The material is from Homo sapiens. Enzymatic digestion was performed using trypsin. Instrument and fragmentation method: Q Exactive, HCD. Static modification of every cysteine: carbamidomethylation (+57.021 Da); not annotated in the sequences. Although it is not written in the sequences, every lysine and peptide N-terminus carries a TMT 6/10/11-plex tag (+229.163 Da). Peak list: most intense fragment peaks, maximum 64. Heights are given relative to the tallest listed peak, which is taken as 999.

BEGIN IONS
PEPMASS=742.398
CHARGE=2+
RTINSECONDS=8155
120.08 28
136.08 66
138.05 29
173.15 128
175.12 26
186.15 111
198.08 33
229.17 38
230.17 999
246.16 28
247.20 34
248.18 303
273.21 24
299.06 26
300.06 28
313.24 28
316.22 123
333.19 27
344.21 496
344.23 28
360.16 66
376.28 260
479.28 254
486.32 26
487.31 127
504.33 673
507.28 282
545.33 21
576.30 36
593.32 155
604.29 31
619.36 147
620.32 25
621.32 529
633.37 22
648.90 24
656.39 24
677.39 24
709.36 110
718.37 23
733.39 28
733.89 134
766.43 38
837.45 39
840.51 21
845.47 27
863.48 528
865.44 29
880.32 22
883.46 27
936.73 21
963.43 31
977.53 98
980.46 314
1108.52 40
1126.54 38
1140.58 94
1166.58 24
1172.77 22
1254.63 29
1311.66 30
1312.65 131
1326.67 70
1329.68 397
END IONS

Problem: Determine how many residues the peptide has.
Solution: 8 residues in total.

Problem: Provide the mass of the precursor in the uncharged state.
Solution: 1482.781 Da, the result of (m/z minus 1.00728) times 2.

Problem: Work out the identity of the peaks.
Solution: y1 +K (376.28); y2 +Q (504.33); y3 +D (619.36); y4 +F (766.43); y5 +P (863.48); y6 +N (977.53); y7 +Y (1140.58); b1 +N (344.21); b2 +Y (507.28); b3 +N (621.32); b4 +P (718.37); b5 +F (865.44); b6 +D (980.46); b7 +Q (1108.52); y2-H2O (486.32); y2-NH3 (487.31); y5-H2O (845.47); b3-NH3 (604.29); b6-NH3 (963.43); a1 (316.22); a2 (479.28); a3 (593.32); a5 (837.45); parent-H2O(2+) (733.39); parent-NH3(2+) (733.89); internal PFD (360.16); imm(F) (120.08); imm(Y) (136.08); intact tag (230.17)

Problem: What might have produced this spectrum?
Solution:
  NYNPFDQK [99%]

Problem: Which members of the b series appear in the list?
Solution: b1, b2, b3, b4, b5, b6 and b7.